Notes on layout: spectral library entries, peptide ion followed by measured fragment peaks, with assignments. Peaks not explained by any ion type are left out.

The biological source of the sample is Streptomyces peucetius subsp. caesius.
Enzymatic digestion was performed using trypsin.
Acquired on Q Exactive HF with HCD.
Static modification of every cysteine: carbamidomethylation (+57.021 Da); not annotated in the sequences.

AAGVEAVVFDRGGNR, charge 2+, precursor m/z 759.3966
115.087: 125 = a2,
120.081: 248 = imm F,
143.082: 141 = b2,
175.119: 1000 = y1,
200.104: 314 = b3,
357.177: 138 = int(AGVE),
403.207: 276 = y4,
428.212: 141 = b5,
499.251: 224 = b6,
542.279: 148 = y5-NH3,
545.791: 239 = y10++,
559.310: 427 = y5,
598.316: 161 = b7,
688.362: 162 = y13++,
750.394: 284 = precursor-H2O++,
804.382: 281 = y7-NH3,
903.446: 361 = y8-NH3,
1002.507: 176 = y9-NH3,
1073.553: 174 = y10-NH3,
1202.608: 200 = y11-NH3,
1343.691: 211 = b14
Est. probability: 99%

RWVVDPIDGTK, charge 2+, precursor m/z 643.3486
129.102: 428 = y1-H2O,
130.086: 245 = y1-NH3,
147.113: 336 = y1,
248.161: 126 = y2,
305.183: 338 = y3,
326.171: 106 = int(DPI),
383.194: 102 = int(PIDG),
420.207: 166 = y4,
630.344: 384 = y6,
634.335: 121 = precursor-H2O++,
639.328: 125 = b5-NH3,
656.352: 1000 = b5,
838.493: 119 = a7,
866.484: 111 = b7,
981.512: 247 = b8
Est. probability: 99%

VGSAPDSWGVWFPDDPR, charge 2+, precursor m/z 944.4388
157.098: 23 = b2,
158.093: 20 = y1-NH3,
159.092: 21 = imm W,
175.119: 106 = y1,
213.087: 49 = int(PD),
226.119: 65 = b3-H2O,
244.130: 43 = b3,
255.144: 34 = y2-NH3,
272.172: 1000 = y2,
282.109: 18 = int(PDS-H2O),
297.157: 43 = b4-H2O,
300.119: 42 = int(PDS),
387.199: 16 = y3,
599.278: 92 = y5,
642.288: 27 = int(PDSWGV),
746.350: 53 = y6,
932.429: 73 = y7,
938.445: 21 = b10-H2O,
1031.494: 24 = y8,
1088.513: 66 = y9,
1274.604: 17 = y10,
1573.714: 31 = y13
Est. probability: 99%

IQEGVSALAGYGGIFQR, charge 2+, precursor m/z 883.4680
136.076: 147 = imm Y,
175.119: 245 = y1,
187.072: 82 = int(EG),
225.123: 146 = b2-NH3,
242.150: 468 = b2,
258.109: 203 = int(QE),
286.140: 164 = int(EGV),
303.178: 107 = y2,
315.131: 165 = int(QEG),
371.192: 77 = b3,
414.197: 112 = int(QEGV),
428.214: 79 = b4,
450.248: 129 = y3,
620.352: 95 = y5,
677.375: 303 = y6,
840.434: 172 = y7,
897.459: 828 = y8,
968.496: 894 = y9,
1081.578: 466 = y10,
1152.619: 370 = y11,
1239.649: 1000 = y12,
1338.716: 86 = y13,
1395.738: 351 = y14,
1524.786: 492 = y15
Est. probability: 99%

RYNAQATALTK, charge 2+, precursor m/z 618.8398
86.097: 495 = imm L/I,
129.102: 886 = y1-H2O,
130.086: 490 = y1-NH3,
147.113: 809 = y1,
185.128: 98 = int(AL),
215.138: 123 = int(LT),
230.150: 249 = y2-H2O,
248.161: 869 = y2,
352.679: 117 = b6++,
361.244: 170 = y3,
394.196: 346 = b7-H2O++,
403.203: 174 = b7++,
429.715: 356 = b8-H2O++,
432.280: 133 = y4,
505.251: 98 = b4,
545.783: 107 = b10++,
609.837: 235 = precursor-H2O++,
610.338: 319 = precursor-H2O++ M+1,
633.311: 137 = b5,
676.351: 110 = a6,
704.346: 170 = b6,
777.403: 93 = a7,
787.387: 221 = b7-H2O,
805.399: 279 = b7,
848.435: 334 = a8,
876.434: 1000 = b8,
961.520: 540 = a9,
989.516: 602 = b9,
1062.575: 101 = y10-H2O,
1090.561: 233 = b10
Est. probability: 99%

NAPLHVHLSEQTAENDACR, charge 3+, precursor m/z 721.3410
158.093: 1000 = a2,
175.119: 685 = y1,
186.088: 318 = b2,
348.203: 277 = int(PLH),
378.215: 216 = b4-H2O,
406.186: 647 = y3,
447.274: 187 = int(PLHV),
521.212: 217 = y4,
635.250: 481 = y5,
764.300: 630 = y6,
769.416: 170 = b7,
835.335: 617 = y7,
936.383: 456 = y8,
988.965: 184 = y17++,
1280.521: 389 = y11,
1530.651: 177 = y13
Est. probability: 99%